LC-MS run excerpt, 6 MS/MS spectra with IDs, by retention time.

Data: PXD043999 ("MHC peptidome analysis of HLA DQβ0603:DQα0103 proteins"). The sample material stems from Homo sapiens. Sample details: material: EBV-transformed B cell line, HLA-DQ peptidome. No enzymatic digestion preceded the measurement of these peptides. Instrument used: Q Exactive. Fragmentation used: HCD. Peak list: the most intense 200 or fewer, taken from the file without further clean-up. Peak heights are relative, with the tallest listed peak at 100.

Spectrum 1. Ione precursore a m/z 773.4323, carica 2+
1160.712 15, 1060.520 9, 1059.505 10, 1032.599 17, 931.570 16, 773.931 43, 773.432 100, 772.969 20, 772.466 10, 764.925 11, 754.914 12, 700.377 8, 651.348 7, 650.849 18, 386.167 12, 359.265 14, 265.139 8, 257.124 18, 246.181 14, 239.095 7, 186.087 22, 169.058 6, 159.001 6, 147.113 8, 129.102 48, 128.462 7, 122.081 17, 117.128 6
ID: ANAEKTSGSNVKIVK (high, 99%)
Neutral mass: 1544.850 Da
Ions assigned: y1 +K 147.113 | y2 +V 246.181 | y3 +I 359.265 | y10 1032.599 | b2 +AN 186.087 | b3 +A 257.124 | b4 +E 386.167 | b11 1059.505 | b13^2 +KI 650.849 | b14^2 +V 700.377 | y1-18 129.102 | b2-17 169.058 | parent-17^2 764.925 | parent^2 773.432 | b13^2 M+1 651.348 | parent^2 M+1 773.931

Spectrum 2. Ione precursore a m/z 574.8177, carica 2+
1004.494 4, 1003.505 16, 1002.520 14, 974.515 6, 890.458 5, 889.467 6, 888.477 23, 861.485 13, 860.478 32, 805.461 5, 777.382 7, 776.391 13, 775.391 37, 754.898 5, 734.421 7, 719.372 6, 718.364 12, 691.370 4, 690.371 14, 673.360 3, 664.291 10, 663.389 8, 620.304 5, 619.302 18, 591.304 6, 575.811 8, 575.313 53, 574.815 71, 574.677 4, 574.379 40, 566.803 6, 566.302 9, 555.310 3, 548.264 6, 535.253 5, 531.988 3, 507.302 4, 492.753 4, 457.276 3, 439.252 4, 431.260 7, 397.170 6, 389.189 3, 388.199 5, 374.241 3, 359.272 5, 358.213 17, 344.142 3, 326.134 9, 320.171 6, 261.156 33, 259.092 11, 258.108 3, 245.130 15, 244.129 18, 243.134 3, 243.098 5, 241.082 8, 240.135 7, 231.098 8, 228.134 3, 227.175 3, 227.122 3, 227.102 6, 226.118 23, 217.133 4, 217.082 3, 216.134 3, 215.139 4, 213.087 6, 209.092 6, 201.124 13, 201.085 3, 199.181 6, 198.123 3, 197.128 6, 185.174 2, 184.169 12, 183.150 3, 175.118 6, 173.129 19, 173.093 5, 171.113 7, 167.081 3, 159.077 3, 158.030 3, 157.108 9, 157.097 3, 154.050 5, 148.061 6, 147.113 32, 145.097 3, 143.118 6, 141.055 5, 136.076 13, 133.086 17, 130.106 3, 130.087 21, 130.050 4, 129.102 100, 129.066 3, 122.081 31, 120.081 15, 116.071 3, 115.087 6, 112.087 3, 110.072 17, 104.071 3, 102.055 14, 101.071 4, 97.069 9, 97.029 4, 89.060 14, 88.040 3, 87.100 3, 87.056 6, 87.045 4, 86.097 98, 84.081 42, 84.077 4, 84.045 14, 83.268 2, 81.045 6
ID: RYPMAVGLNK (fairly high, 95%)
Neutral mass: 1147.621 Da
Ions assigned: y1 +K 147.113 | y2 +N 261.156 | y3 +L 374.241 | y4 +G 431.260 | b2 +RY 320.171 | b4 +PM 548.264 | b5 +A 619.302 | b6 +V 718.364 | b7 +G 775.391 | b7^2 388.199 | b8 +L 888.477 | b9 +N 1002.520 | y1-18 129.102 | y1-17 130.087 | y2-17 244.129 | b9-18^2 492.753 | a5 591.304 | a6 690.371 | a8 860.478 | parent-17^2 566.302 | parent^2 574.815 | int(AVG) 228.134 | imm(K-17) 84.081 | imm(L/I) 86.097 | imm(N) 87.056 | imm(R-17) 112.087 | imm(Y) 136.076 | imm(L/I) M+1 87.100 | y1-18 M+1 130.106 | parent-17^2 M+1 566.803 | parent^2 M+1 575.313 | parent^2 M+2 575.811 | b5 M+1 620.304 | a6 M+1 691.370 | b6 M+1 719.372 | b7 M+1 776.391 | a8 M+1 861.485

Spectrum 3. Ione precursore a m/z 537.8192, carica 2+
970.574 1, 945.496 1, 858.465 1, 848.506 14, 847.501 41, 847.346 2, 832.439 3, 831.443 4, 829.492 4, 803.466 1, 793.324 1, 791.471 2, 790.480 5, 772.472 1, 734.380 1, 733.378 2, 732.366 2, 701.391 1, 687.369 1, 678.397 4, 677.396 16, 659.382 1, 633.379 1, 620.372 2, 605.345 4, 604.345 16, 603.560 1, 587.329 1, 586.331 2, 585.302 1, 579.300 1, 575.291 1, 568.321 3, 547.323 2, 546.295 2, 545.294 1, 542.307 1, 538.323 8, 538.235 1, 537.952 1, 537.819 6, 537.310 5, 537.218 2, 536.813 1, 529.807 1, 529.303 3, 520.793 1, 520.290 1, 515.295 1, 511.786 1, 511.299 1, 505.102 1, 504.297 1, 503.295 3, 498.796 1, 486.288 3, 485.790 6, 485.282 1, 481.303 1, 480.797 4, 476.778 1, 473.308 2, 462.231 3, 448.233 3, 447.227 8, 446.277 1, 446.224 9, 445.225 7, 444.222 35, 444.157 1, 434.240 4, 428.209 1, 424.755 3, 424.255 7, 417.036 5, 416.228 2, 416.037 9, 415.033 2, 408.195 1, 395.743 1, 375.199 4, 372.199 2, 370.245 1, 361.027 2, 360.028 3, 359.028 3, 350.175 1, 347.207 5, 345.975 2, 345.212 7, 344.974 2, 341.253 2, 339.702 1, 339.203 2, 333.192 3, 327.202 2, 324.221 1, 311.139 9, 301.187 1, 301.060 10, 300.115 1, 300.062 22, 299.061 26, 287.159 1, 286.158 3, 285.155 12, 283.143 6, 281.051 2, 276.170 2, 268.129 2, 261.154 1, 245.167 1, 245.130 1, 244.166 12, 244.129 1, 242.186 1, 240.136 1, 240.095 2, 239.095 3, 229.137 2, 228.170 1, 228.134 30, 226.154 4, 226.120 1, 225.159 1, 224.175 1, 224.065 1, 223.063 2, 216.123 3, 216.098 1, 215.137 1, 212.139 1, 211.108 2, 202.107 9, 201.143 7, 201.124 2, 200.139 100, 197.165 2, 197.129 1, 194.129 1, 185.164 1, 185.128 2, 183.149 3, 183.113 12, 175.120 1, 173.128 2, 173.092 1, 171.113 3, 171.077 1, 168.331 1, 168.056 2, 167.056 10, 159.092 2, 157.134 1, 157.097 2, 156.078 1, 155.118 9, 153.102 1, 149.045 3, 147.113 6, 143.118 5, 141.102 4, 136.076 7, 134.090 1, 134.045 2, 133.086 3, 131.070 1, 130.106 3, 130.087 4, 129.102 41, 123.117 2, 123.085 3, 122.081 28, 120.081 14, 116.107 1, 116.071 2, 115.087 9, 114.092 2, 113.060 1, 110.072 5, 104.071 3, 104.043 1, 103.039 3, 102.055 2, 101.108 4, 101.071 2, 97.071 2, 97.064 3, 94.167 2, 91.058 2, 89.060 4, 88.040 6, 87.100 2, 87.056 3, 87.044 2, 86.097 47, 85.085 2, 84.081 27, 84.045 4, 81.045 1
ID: NIGLGFKTPK (high, 99%)
Neutral mass: 1073.624 Da
Ions assigned: y1 +K 147.113 | y2 +P 244.166 | y3 +T 345.212 | y4 +K 473.308 | y5 +F 620.372 | y6 +G 677.396 | y6^2 339.203 | y7 +L 790.480 | y7^2 395.743 | y8 +G 847.501 | y8^2 424.255 | y9^2 +I 480.797 | b2 +NI 228.134 | b3 +G 285.155 | y1-18 129.102 | y1-17 130.087 | y2-18 226.154 | y3-18 327.202 | y6-18 659.382 | y7-18 772.472 | y8-18 829.492 | b2-17 211.108 | b3-17 268.129 | b6-17 585.302 | a1 87.056 | a2 200.139 | parent-17^2 529.303 | parent^2 537.819 | int(IG-28) 143.118 | int(IG) 171.113 | int(FK) 276.170 | int(GFK) 333.192 | int(GLGF) 375.199 | int(GFKT) 434.240 | int(LGFK) 446.277 | imm(K-17) 84.081 | imm(L/I) 86.097 | imm(K) 101.108 | imm(F) 120.081 | imm(K-17) M+1 85.085 | imm(L/I) M+1 87.100 | y1-18 M+1 130.106 | a2 M+1 201.143 | b2 M+1 229.137 | y2 M+1 245.167 | b3 M+1 286.158 | b3 M+2 287.159 | y6^2 M+1 339.702 | y8^2 M+1 424.755 | y9^2 M+1 481.303 | parent-17^2 M+1 529.807 | parent^2 M+1 538.323 | y6 M+1 678.397 | y8 M+1 848.506

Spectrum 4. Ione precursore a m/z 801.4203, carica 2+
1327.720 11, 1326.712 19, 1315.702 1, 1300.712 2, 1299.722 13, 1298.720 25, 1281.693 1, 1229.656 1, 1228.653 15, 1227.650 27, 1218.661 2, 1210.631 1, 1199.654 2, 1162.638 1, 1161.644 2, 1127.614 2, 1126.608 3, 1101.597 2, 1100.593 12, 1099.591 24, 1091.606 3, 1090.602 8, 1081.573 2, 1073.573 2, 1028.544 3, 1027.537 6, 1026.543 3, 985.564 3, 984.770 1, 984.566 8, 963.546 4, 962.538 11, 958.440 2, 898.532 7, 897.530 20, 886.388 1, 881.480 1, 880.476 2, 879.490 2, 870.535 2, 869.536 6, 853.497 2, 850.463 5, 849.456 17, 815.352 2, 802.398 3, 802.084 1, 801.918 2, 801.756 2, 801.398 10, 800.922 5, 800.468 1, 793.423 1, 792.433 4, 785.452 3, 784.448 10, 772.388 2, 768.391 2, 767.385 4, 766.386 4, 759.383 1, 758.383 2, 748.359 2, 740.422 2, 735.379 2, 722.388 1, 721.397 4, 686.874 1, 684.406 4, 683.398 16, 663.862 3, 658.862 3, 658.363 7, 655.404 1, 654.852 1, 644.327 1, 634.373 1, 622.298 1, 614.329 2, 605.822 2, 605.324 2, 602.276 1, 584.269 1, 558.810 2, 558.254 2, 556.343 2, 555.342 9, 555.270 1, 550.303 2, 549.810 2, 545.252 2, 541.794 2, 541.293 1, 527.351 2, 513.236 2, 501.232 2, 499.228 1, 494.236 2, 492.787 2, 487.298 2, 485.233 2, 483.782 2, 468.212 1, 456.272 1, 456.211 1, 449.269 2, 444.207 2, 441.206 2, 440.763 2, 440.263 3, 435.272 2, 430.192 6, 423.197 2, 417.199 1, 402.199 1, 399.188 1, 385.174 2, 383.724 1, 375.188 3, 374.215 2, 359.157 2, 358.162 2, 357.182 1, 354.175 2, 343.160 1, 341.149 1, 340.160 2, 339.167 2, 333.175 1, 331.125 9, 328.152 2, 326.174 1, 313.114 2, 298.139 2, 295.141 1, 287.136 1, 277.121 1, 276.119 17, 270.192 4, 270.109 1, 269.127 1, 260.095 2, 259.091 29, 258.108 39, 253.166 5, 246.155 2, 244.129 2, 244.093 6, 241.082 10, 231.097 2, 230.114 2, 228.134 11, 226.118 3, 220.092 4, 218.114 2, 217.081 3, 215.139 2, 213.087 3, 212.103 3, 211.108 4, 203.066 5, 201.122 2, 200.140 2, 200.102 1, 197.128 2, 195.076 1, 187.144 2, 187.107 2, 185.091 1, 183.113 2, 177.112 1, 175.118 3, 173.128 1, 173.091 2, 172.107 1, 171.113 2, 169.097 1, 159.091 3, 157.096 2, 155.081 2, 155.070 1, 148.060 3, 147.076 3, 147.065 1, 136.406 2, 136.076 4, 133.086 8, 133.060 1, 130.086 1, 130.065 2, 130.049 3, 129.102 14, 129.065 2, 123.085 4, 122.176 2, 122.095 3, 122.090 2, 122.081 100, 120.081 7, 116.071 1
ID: ATGGPGAQLGASFLQAR (fairly high, 90%)
Neutral mass: 1600.826 Da
Ions assigned: y1 +R 175.118 | y2 +A 246.155 | y3 +Q 374.215 | y4 +L 487.298 | y5 +F 634.373 | y6 +S 721.397 | y7 +A 792.433 | y8 +G 849.456 | y9 +L 962.538 | y10 +Q 1090.602 | y11 +A 1161.644 | y12 +G 1218.661 | y13 +P 1315.702 | y13^2 658.363 | y14^2 +G 686.874 | b2 +AT 173.091 | b3 +G 230.114 | b4 +G 287.136 | b6 +PG 441.206 | y3-17 357.182 | y10-17 1073.573 | b2-18 155.081 | b3-18 212.103 | b4-18 269.127 | b6-18 423.197 | b7-18 494.236 | b8-18 622.298 | b9-18 735.379 | b14-18 1210.631 | imm(F) 120.081 | y13^2 M+1 658.862 | y8 M+1 850.463 | y9 M+1 963.546 | y10 M+1 1091.606 | y11 M+1 1162.638

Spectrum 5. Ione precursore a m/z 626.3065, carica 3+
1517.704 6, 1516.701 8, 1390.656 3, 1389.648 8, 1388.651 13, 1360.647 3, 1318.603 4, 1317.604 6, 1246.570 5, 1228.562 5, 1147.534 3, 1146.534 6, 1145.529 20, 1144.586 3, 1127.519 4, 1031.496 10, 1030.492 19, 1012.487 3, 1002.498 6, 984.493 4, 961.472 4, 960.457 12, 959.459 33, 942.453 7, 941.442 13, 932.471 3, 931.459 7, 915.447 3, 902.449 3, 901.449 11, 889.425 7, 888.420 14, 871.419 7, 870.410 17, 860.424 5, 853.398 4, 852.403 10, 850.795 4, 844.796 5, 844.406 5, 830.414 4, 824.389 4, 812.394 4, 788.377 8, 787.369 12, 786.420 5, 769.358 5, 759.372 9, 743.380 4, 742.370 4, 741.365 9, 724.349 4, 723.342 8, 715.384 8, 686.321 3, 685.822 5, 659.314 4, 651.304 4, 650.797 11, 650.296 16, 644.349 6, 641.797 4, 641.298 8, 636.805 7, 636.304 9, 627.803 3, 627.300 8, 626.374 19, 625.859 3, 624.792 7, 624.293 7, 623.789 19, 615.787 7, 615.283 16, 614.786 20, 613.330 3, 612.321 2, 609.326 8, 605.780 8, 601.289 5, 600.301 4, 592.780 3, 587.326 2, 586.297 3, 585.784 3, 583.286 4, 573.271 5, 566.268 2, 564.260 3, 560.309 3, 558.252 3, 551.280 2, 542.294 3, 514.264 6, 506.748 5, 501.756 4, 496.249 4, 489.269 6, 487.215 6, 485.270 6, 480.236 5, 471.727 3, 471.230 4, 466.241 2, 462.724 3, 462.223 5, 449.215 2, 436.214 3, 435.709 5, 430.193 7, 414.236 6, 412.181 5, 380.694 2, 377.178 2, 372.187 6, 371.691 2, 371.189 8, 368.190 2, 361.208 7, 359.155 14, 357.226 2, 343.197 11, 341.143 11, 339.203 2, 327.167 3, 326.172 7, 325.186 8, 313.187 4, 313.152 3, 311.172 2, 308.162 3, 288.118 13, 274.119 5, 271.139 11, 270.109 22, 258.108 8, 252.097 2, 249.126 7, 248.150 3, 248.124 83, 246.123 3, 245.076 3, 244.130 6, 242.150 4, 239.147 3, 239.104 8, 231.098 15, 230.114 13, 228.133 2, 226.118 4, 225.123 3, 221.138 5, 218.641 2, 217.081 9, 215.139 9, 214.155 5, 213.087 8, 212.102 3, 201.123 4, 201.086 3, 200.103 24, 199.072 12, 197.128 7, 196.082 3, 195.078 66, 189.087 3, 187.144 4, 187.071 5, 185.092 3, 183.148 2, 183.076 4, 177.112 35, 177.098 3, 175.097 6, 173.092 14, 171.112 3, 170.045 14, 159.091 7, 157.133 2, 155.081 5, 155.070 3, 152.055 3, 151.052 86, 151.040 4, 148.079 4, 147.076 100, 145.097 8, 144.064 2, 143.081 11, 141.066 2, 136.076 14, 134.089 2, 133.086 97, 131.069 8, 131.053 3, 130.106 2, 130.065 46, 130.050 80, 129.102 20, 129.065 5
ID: EDLRSWTAADTAAQITQ (high, 99%)
Neutral mass: 1875.898 Da
Ions assigned: y1 +Q 147.076 | y2 +T 248.124 | y3 +I 361.208 | y4 +Q 489.269 | y5 +A 560.309 | b2 +ED 245.076 | b4 +LR 514.264 | b5 +S 601.289 | b6 +W 787.369 | b7 +T 888.420 | b8 +A 959.459 | b8^2 480.236 | b9 +A 1030.492 | b10 +D 1145.529 | b10^2 573.271 | b11 +T 1246.570 | b11^2 623.789 | b12 +A 1317.604 | b12^2 659.314 | b13 +A 1388.651 | b14 +Q 1516.701 | y1-18 129.065 | y1-17 130.050 | y2-18 230.114 | y2-17 231.098 | y3-18 343.197 | y5-18 542.294 | y6-18 613.330 | b4-18 496.249 | b5-18 583.286 | b6-18 769.358 | b7-18 870.410 | b7-18^2 435.709 | b8-18 941.442 | b8-18^2 471.230 | b9-18 1012.487 | b9-18^2 506.748 | b10-18 1127.519 | b10-18^2 564.260 | b11-18 1228.562 | b11-18^2 614.786 | b12-18^2 650.296 | b13-18^2 685.822 | a2 217.081 | a7 860.424 | a8 931.459 | a9 1002.498 | a13 1360.647 | int(AA) 143.081 | int(TA-28) 145.097 | int(TA-18) 155.081 | int(TA) 173.092 | int(AD) 187.071 | int(IT-28) 187.144 | int(IT-18) 197.128 | int(AQ) 200.103 | int(QI-28) 214.155 | int(IT) 215.139 | int(TAA-18) 226.118 | int(QI) 242.150 | int(TAA) 244.130 | int(SW-28) 246.123 | int(AAD) 258.108 | int(ADT-18) 270.109 | int(AAQ) 271.139 | int(SW) 274.119 | int(ADT) 288.118 | int(AQI) 313.187 | int(LRS) 357.226 | int(TAAD) 359.155 | int(TAAQ) 372.187 | int(AQIT) 414.236 | imm(W) 159.091 | y1-17 M+1 131.053 | y1 M+1 148.079 | y2 M+1 249.126 | b7-18^2 M+1 436.214 | b8-18^2 M+1 471.727 | b11-18^2 M+1 615.283 | b11-18^2 M+2 615.787 | b11^2 M+1 624.293 | b11^2 M+2 624.792 | b12-18^2 M+1 650.797 | b12-18^2 M+2 651.304 | b13-18^2 M+1 686.321 | b6 M+1 788.377 | b7-18 M+1 871.419 | b7 M+1 889.425 | a8 M+1 932.471 | b8-18 M+1 942.453 | b8 M+1 960.457 | b9 M+1 1031.496 | b10 M+1 1146.534 | b10 M+2 1147.534 | b12 M+1 1318.603 | b13 M+1 1389.648 | b13 M+2 1390.656 | b14 M+1 1517.704

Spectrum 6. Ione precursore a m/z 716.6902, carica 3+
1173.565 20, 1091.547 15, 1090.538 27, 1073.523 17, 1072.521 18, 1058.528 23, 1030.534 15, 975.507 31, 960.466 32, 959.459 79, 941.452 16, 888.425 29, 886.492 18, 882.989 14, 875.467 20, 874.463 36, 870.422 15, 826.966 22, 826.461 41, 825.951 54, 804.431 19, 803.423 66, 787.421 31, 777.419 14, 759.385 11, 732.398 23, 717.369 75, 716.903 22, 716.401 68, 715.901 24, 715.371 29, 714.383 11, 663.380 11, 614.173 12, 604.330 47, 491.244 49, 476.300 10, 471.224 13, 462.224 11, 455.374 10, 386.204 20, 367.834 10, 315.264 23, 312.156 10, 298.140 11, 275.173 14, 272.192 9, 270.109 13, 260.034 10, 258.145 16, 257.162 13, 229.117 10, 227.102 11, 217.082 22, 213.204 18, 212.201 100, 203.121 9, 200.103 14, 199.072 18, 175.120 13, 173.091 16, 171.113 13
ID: EDLRSWTAVDTAAQISEQK (high, 99%)
Neutral mass: 2147.049 Da
Ions assigned: y2 +QK 275.173 | y4 +SE 491.244 | y5 +I 604.330 | y6 +Q 732.398 | y7 +A 803.423 | y8 +A 874.463 | y9 +T 975.507 | y10 +D 1090.538 | b7 888.425 | b8 +A 959.459 | b9 +V 1058.528 | b10 +D 1173.565 | y2-18 257.162 | y2-17 258.145 | y3-18 386.204 | y6-18 714.383 | y10-18 1072.521 | b7-18 870.422 | b8-18 941.452 | b8-18^2 471.224 | a2 217.082 | a9 1030.534 | int(AV) 171.113 | int(TA) 173.091 | int(AQ) 200.103 | int(DL) 229.117 | y7 M+1 804.431 | y8 M+1 875.467 | b8 M+1 960.466 | y10-18 M+1 1073.523 | y10 M+1 1091.547